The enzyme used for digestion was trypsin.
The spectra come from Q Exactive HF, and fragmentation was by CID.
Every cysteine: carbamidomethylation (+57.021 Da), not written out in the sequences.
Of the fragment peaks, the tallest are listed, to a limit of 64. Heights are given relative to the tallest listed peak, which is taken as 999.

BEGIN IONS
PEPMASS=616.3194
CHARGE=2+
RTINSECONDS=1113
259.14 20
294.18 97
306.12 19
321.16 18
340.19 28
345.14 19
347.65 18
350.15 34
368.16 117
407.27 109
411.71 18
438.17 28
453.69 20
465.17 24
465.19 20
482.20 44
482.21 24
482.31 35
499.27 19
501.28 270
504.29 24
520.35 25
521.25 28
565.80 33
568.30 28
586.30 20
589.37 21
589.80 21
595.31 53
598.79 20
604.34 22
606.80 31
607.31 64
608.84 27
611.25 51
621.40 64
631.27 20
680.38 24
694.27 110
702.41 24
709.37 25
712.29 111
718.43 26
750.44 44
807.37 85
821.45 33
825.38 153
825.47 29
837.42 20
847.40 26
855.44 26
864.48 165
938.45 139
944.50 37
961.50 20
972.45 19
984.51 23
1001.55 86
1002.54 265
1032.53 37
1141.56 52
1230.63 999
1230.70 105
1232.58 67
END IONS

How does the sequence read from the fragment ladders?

Precursor record: m/z 616.3194 | charge 2+ | neutral mass 1230.624 Da.

The y ladder begins at 19.018 (water plus a proton) and is read from the C-terminus:
y2 294.18: +275.16 = a gap (could be F + K, in either order)
y3 407.27: +113.09 = L/I
y4 520.35: +113.08 = L/I
y5 621.40: +101.05 = T
y6 750.44: +129.04 = E
y7 864.48: +114.04 = N
y8 1001.55: +137.07 = H
The whole peptide (MH+) lies 230.08 above the last y ion, matching a gap (could be E + T, in either order)

For the b series, read from the N-terminus and start from a proton (1.007):
b ion 368.16: +367.15 = residues left unassigned
b ion 482.20: +114.04 = N
b ion 611.25: +129.05 = E
b ion 712.29: +101.04 = T
b ion 825.38: +113.09 = L/I
b ion 938.45: +113.07 = L/I
Gap between the last b ion and the whole peptide (MH+, less water): 275.17 = a gap (could be F + K, in either order)

So far the sequence reads <230.08>HNETLL<275.16>, with masses in place of the unread parts. Each L may be isoleucine.

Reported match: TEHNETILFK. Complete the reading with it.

The gap of 230.08 is TE, calculated 230.090.
The gap of 275.16 is FK, calculated 275.163.
Calculated mass 1230.624 Da; observed 1230.624 Da.

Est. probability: 99%
Annotated peaks: 501.28 y8(2+); 864.48 y7; 825.38 b7; 938.45 b8; 368.16 b3; 712.29 b6; 694.27 b6-18; 407.27 y3; 294.18 y2; 1001.55 y8; 807.37 b7-18; 621.40 y5; 607.31 parent-18(2+); 611.25 b5; 482.20 b4; 750.44 y6; 350.15 b3-18; 565.80 y9(2+); 520.35 y4; 465.17 b4-17; 984.51 y8-17; 306.12 b5(2+); 345.14 int(NET); 347.65 b6-18(2+)